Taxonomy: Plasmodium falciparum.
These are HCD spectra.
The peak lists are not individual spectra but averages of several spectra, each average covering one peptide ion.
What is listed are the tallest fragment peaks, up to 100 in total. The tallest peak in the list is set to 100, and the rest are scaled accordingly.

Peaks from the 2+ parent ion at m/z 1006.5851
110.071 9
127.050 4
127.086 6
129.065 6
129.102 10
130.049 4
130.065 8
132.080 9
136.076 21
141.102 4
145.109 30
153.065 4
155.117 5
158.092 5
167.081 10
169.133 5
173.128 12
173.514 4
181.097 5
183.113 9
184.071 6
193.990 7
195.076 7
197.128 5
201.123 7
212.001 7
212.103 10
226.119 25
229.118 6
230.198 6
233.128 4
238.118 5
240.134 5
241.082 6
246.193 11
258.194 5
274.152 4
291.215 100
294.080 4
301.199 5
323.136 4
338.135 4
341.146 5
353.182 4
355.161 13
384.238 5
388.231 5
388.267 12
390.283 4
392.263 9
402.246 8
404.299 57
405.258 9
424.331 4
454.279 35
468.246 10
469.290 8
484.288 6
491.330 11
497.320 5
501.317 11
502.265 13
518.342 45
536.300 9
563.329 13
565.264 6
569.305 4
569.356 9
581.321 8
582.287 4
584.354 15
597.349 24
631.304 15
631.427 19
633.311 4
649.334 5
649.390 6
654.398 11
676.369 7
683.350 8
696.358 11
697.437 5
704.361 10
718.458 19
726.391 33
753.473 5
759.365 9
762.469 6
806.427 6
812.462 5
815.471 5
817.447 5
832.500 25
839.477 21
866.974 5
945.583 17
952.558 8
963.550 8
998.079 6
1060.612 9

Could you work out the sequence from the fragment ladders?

Precursor (2+) at m/z 1006.5851: neutral mass 2011.156 Da.

y series, C-terminal residue first, counted from water plus a proton (19.018):
y1 291.215: +272.197 = K(+144.10)
y2 404.299: +113.084 = L/I
y3 518.342: +114.043 = N
y4 631.427: +113.085 = L/I
y5 718.458: +87.031 = S
y6 832.500: +114.042 = N
y7 945.583: +113.083 = L/I
y8 1060.612: +115.029 = D
Delta mass, final y ion to intact peptide (MH+): 951.55 = a stretch of undetermined residues

The b series goes from the N-terminus, and its starting value is a proton (1.007):
b1 258.194: +257.187 = L/I with the terminal +144.10
b3 469.290: +211.096 = perhaps N + P (order unknown)
b4 597.349: +128.059 = Q
b5 726.391: +129.042 = E
b6 839.477: +113.086 = L/I
b7 952.558: +113.081 = L/I

That gives [+144.1021]-L<gap 211.096>QELLDLNSLNLK[+144.1021]; these steps do not settle the rest. L = Leu or Ile.

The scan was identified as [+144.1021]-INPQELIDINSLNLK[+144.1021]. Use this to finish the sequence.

211.096 = NP (calculated 211.096)
Calculated mass 2011.156 Da; observed 2011.156 Da.

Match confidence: secure
Identified fragments: 291.22 -> y1+ +K[+144.1021] | 404.30 -> y2+ +L | 518.34 -> y3+ +N | 631.43 -> y4+ +L | 718.46 -> y5+ +S | 832.50 -> y6+ +N | 945.58 -> y7+ +I | 1060.61 -> y8+ +D | 258.19 -> b1+ +[+144.1021]-I | 469.29 -> b3+ +NP | 597.35 -> b4+ +Q | 726.39 -> b5+ +E | 839.48 -> b6+ +L | 952.56 -> b7+ +I | 501.32 -> y3-NH3+ | 815.47 -> y6-NH3+ | 812.46 -> y13-NH3++ | 230.20 -> a1+ | 569.36 -> a4+ | 998.08 -> prec-NH3++ | 355.16 -> int PQE | 468.25 -> int PQEL | 581.32 -> int PQELI | 696.36 -> int PQELID | 145.11 -> cleaved tag